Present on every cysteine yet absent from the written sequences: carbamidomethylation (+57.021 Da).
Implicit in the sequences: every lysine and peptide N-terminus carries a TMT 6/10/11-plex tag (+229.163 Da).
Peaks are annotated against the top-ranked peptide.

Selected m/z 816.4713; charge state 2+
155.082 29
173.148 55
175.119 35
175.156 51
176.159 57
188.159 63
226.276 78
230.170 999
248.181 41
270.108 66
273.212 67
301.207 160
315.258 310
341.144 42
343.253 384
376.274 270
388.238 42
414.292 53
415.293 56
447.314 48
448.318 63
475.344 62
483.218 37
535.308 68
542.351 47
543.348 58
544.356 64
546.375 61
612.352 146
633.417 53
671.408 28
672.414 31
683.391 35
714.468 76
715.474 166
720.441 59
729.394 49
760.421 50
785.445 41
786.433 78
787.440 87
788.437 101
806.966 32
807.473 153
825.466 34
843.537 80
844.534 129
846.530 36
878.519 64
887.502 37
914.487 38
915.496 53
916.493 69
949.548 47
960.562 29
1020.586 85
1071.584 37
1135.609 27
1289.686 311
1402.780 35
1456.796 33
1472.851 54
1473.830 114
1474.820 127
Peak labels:
whole tag 230.170
internal PGD 270.108
a1 315.258
internal PGDA 341.144
b1 343.253
y1 376.274
y2 475.344
internal PGDAAA 483.218
y3 546.375
b4 612.352
y4 633.417
b5 683.391
y5 720.441
y6 807.473
b7 825.466
y7 878.519
y8 949.548
y9 1020.586
y10 1135.609
y12 1289.686
Shortlist:
1. LPGDAAASSSAVK - 0.99
Modifications: only the fixed ones; Calculated monoisotopic mass: 1630.9296 Da; Cleavages seen: 11 of 12; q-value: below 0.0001; Species: Homo sapiens; Neutral mass: 1630.928 Da; Order taken from the database: P2-G3

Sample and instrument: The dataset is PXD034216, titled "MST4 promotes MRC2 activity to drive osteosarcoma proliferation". Source species: Homo sapiens. Enzyme used for proteolysis: trypsin. Precursors were fragmented using HCD; instrument: Orbitrap Fusion.